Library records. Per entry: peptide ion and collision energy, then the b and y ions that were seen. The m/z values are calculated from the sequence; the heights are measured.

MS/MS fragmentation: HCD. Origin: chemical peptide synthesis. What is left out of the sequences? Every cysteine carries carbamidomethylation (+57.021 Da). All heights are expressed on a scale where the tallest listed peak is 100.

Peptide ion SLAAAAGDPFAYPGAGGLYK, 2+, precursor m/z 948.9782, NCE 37
Peak: 147.113 / 7 (y1+)
Peak: 201.123 / 12 (b2+)
Peak: 272.160 / 12 (b3+)
Peak: 310.176 / 11 (y2+)
Peak: 343.198 / 8 (b4+)
Peak: 414.235 / 6 (b5+)
Peak: 423.260 / 2 (y3+)
Peak: 480.282 / 6 (y4+)
Peak: 537.303 / 16 (y5+)
Peak: 608.340 / 7 (y6+)
Peak: 665.362 / 9 (y7+)
Peak: 762.414 / 100 (y8+)
Peak: 925.478 / 19 (y9+)
Peak: 996.515 / 7 (y10+)
Peak: 1143.583 / 3 (y11+)
Peak: 1240.636 / 19 (y12+)
Peak: 1412.684 / 2 (y14+)

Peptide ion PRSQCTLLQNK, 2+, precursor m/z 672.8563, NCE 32
Peak: 147.113 / 38 (y1+)
Peak: 261.156 / 72 (y2+)
Peak: 389.214 / 19 (y3+)
Peak: 422.211 / 23 (b7++)
Peak: 438.734 / 93 (y7++)
Peak: 469.252 / 12 (b4+)
Peak: 502.298 / 23 (y4+)
Peak: 542.782 / 15 (b9++)
Peak: 599.803 / 14 (b10++)
Peak: 843.414 / 60 (b7+)
Peak: 876.461 / 12 (y7+)
Peak: 956.498 / 100 (b8+)
Peak: 1084.557 / 77 (b9+)
Peak: 1198.600 / 23 (b10+)

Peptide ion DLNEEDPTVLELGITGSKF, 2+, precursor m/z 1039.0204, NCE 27
Peak: 229.118 / 19 (b2+)
Peak: 294.181 / 13 (y2+)
Peak: 343.161 / 52 (b3+)
Peak: 438.235 / 23 (y4+)
Peak: 472.204 / 36 (b4+)
Peak: 539.282 / 79 (y5+)
Peak: 601.246 / 26 (b5+)
Peak: 709.388 / 63 (y7+)
Peak: 716.273 / 41 (b6+)
Peak: 822.472 / 50 (y8+)
Peak: 914.374 / 15 (b8+)
Peak: 951.515 / 56 (y9+)
Peak: 1013.442 / 27 (b9+)
Peak: 1064.599 / 100 (y10+)
Peak: 1163.667 / 28 (y11+)
Peak: 1361.767 / 96 (y13+)
Peak: 1476.794 / 34 (y14+)

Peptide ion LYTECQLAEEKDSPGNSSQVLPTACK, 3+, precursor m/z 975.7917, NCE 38
Peak: 147.113 / 8 (y1+)
Peak: 277.155 / 26 (b2+)
Peak: 307.143 / 41 (y2+)
Peak: 378.181 / 28 (y3+)
Peak: 479.228 / 15 (y4+)
Peak: 507.245 / 2 (b4+)
Peak: 576.281 / 100 (y5+)
Peak: 689.365 / 27 (y6+)
Peak: 788.433 / 7 (y7+)
Peak: 795.334 / 2 (b6+)
Peak: 916.492 / 2 (y8+)
Peak: 1003.524 / 2 (y9+)
Peak: 1090.556 / 2 (y10+)
Peak: 1261.620 / 2 (y12+)
Peak: 1358.673 / 5 (y13+)

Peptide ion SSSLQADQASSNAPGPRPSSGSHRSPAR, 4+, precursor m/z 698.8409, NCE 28
Peak: 172.108 / 1 (y3++)
Peak: 175.071 / 2 (b2+)
Peak: 175.119 / 1 (y1+)
Peak: 262.103 / 8 (b3+)
Peak: 375.187 / 7 (b4+)
Peak: 503.246 / 7 (b5+)
Peak: 515.938 / 4 (y15+++)
Peak: 539.617 / 3 (y16+++)
Peak: 574.283 / 5 (b6+)
Peak: 577.631 / 3 (y17+++)
Peak: 606.642 / 9 (y18+++)
Peak: 635.653 / 33 (y19+++)
Peak: 659.332 / 34 (y20+++)
Peak: 689.310 / 3 (b7+)
Peak: 702.018 / 26 (y21+++)
Peak: 740.360 / 63 (y22+++)
Peak: 764.039 / 100 (y23+++)
Peak: 773.403 / 1 (y15++)
Peak: 806.725 / 51 (y24+++)
Peak: 817.369 / 2 (b8+)
Peak: 817.385 / 2 (b25+++)
Peak: 844.420 / 5 (y25+++)
Peak: 873.431 / 4 (y26+++)
Peak: 888.406 / 2 (b9+)

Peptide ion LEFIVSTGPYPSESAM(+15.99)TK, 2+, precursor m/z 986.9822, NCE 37
Peak: 147.113 / 2 (y1+)
Peak: 243.134 / 100 (b2+)
Peak: 248.160 / 4 (y2+)
Peak: 390.202 / 58 (b3+)
Peak: 395.196 / 6 (y3+)
Peak: 466.233 / 5 (y4+)
Peak: 503.286 / 5 (b4+)
Peak: 553.265 / 9 (y5+)
Peak: 592.269 / 1 (y11++)
Peak: 682.308 / 3 (y6+)
Peak: 769.340 / 2 (y7+)
Peak: 866.392 / 20 (y8+)
Peak: 1029.456 / 1 (y9+)
Peak: 1126.509 / 5 (y10+)
Peak: 1183.530 / 5 (y11+)
Peak: 1284.578 / 1 (y12+)
Peak: 1371.610 / 4 (y13+)
Peak: 1470.678 / 1 (y14+)

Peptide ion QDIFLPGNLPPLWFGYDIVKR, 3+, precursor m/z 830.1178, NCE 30
Peak: 175.119 / 11 (y1+)
Peak: 244.093 / 27 (b2+)
Peak: 357.177 / 38 (b3+)
Peak: 397.232 / 3 (y6++)
Peak: 425.743 / 3 (y7++)
Peak: 499.277 / 3 (y8++)
Peak: 504.245 / 26 (b4+)
Peak: 515.366 / 6 (y4+)
Peak: 592.317 / 3 (y9++)
Peak: 617.329 / 12 (b5+)
Peak: 630.393 / 3 (y5+)
Peak: 697.385 / 3 (y11++)
Peak: 745.911 / 100 (y12++)
Peak: 793.457 / 3 (y6+)
Peak: 802.453 / 5 (y13++)
Peak: 850.478 / 17 (y7+)
Peak: 885.446 / 5 (b8+)
Peak: 887.986 / 4 (y15++)
Peak: 936.512 / 94 (y16++)
Peak: 993.054 / 13 (y17++)
Peak: 997.547 / 16 (y8+)
Peak: 998.531 / 12 (b9+)
Peak: 1066.588 / 5 (y18++)
Peak: 1183.626 / 10 (y9+)
Peak: 1393.763 / 19 (y11+)
Peak: 1490.815 / 38 (y12+)
Peak: 1491.799 / 40 (b13+)

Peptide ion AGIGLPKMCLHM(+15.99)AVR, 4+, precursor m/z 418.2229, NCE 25
Peak: 129.066 / 12 (b2+)
Peak: 175.119 / 9 (y1+)
Peak: 242.150 / 10 (b3+)
Peak: 274.187 / 1 (y2+)
Peak: 299.171 / 2 (b4+)
Peak: 315.163 / 3 (y5++)
Peak: 345.224 / 4 (y3+)
Peak: 371.705 / 1 (y6++)
Peak: 387.861 / 1 (y9+++)
Peak: 420.212 / 64 (y10+++)
Peak: 451.720 / 3 (y7++)
Peak: 457.907 / 6 (y11+++)
Peak: 476.914 / 67 (y12+++)
Peak: 492.260 / 7 (y4+)
Peak: 514.609 / 32 (y13+++)
Peak: 517.241 / 11 (y8++)
Peak: 533.616 / 81 (y14+++)
Peak: 581.288 / 10 (y9++)
Peak: 629.319 / 5 (y5+)
Peak: 629.815 / 100 (y10++)
Peak: 686.357 / 3 (y11++)
Peak: 714.867 / 37 (y12++)
Peak: 742.403 / 1 (y6+)
Peak: 902.434 / 2 (y7+)
Peak: 1033.474 / 3 (y8+)

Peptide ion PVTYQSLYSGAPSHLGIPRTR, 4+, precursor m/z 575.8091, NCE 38
Peak: 175.119 / 15 (y1+)
Peak: 197.128 / 20 (b2+)
Peak: 265.164 / 1 (y4++)
Peak: 276.167 / 4 (y2+)
Peak: 298.176 / 22 (b3+)
Peak: 317.195 / 4 (y8+++)
Peak: 346.205 / 2 (y9+++)
Peak: 350.217 / 4 (y6++)
Peak: 378.556 / 14 (y10+++)
Peak: 406.759 / 9 (y7++)
Peak: 421.242 / 2 (y12+++)
Peak: 461.239 / 12 (b4+)
Peak: 475.288 / 18 (y8++)
Peak: 518.804 / 24 (y9++)
Peak: 529.320 / 18 (y4+)
Peak: 567.331 / 100 (y10++)
Peak: 589.298 / 13 (b5+)
Peak: 602.849 / 14 (y11++)
Peak: 631.360 / 48 (y12++)
Peak: 642.405 / 3 (y5+)
Peak: 674.876 / 95 (y13++)
Peak: 676.330 / 20 (b6+)
Peak: 699.426 / 19 (y6+)
Peak: 756.408 / 63 (y14++)
Peak: 789.414 / 5 (b7+)
Peak: 812.510 / 10 (y7+)
Peak: 812.950 / 6 (y15++)
Peak: 856.466 / 11 (y16++)
Peak: 920.495 / 2 (y17++)
Peak: 949.569 / 2 (y8+)
Peak: 1036.601 / 2 (y9+)
Peak: 1133.654 / 2 (y10+)

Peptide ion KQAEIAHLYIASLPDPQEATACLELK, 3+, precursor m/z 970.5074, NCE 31
Peak: 110.071 / 10 (H immonium)
Peak: 147.113 / 13 (y1+)
Peak: 389.714 / 18 (b7++)
Peak: 446.256 / 24 (b8++)
Peak: 527.788 / 93 (b9++)
Peak: 584.330 / 36 (b10++)
Peak: 619.848 / 24 (b11++)
Peak: 630.319 / 100 (y11++)
Peak: 663.364 / 45 (b12++)
Peak: 736.359 / 22 (y13++)
Peak: 778.421 / 13 (b7+)
Peak: 834.439 / 16 (y7+)
Peak: 891.505 / 20 (b8+)
Peak: 938.502 / 16 (b17++)
Peak: 1034.519 / 42 (y9+)
Peak: 1259.630 / 92 (y11+)
Peak: 1325.663 / 17 (b24++)
Peak: 1438.805 / 20 (b13+)
Peak: 1471.710 / 100 (y13+)

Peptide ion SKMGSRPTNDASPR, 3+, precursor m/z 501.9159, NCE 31
Peak: 175.119 / 1 (y1+)
Peak: 216.134 / 10 (b2+)
Peak: 272.172 / 1 (y2+)
Peak: 324.168 / 1 (b6++)
Peak: 347.175 / 3 (b3+)
Peak: 359.204 / 1 (y3+)
Peak: 429.209 / 1 (y8++)
Peak: 430.241 / 6 (y4+)
Peak: 480.240 / 1 (b9++)
Peak: 507.260 / 1 (y9++)
Peak: 537.753 / 1 (b10++)
Peak: 545.268 / 1 (y5+)
Peak: 550.776 / 2 (y10++)
Peak: 579.286 / 35 (y11++)
Peak: 616.788 / 1 (b12++)
Peak: 644.807 / 100 (y12++)
Peak: 647.329 / 1 (b6+)
Peak: 659.311 / 1 (y6+)
Peak: 708.854 / 1 (y13++)
Peak: 857.411 / 2 (y8+)

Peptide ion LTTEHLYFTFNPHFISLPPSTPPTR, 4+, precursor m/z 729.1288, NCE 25
Peak: 235.640 / 12 (y4++)
Peak: 373.219 / 4 (y3+)
Peak: 378.206 / 5 (y7++)
Peak: 426.732 / 100 (y8++)
Peak: 470.272 / 25 (y4+)
Peak: 571.320 / 10 (y5+)
Peak: 658.352 / 16 (y6+)
Peak: 720.370 / 49 (b18+++)
Peak: 755.405 / 44 (y7+)
Peak: 852.457 / 4 (y8+)
Peak: 874.925 / 11 (b14++)
Peak: 931.467 / 20 (b15++)
Peak: 974.983 / 30 (b16++)
Peak: 1031.525 / 56 (b17++)
Peak: 1367.663 / 4 (b11+)

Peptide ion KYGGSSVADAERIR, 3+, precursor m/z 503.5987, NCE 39
Peak: 136.074 / 61 (Y immonium)
Peak: 175.119 / 44 (y1+)
Peak: 222.656 / 10 (y3++)
Peak: 287.177 / 1 (y4++)
Peak: 288.203 / 12 (y2+)
Peak: 292.166 / 5 (b2+)
Peak: 322.696 / 100 (y5++)
Peak: 349.187 / 1 (b3+)
Peak: 380.209 / 6 (y6++)
Peak: 415.728 / 7 (y7++)
Peak: 444.304 / 10 (y3+)
Peak: 465.262 / 6 (y8++)
Peak: 508.778 / 8 (y9++)
Peak: 533.246 / 2 (b11++)
Peak: 552.294 / 9 (y10++)
Peak: 580.273 / 2 (b6+)
Peak: 580.805 / 15 (y11++)
Peak: 609.315 / 96 (y12++)
Peak: 644.384 / 18 (y5+)
Peak: 679.341 / 1 (b7+)
Peak: 690.847 / 66 (y13++)
Peak: 759.411 / 5 (y6+)
Peak: 830.448 / 11 (y7+)
Peak: 865.405 / 1 (b9+)
Peak: 929.516 / 2 (y8+)
Peak: 1016.548 / 3 (y9+)
Peak: 1065.485 / 1 (b11+)
Peak: 1103.580 / 1 (y10+)
Peak: 1160.602 / 1 (y11+)
Peak: 1217.623 / 2 (y12+)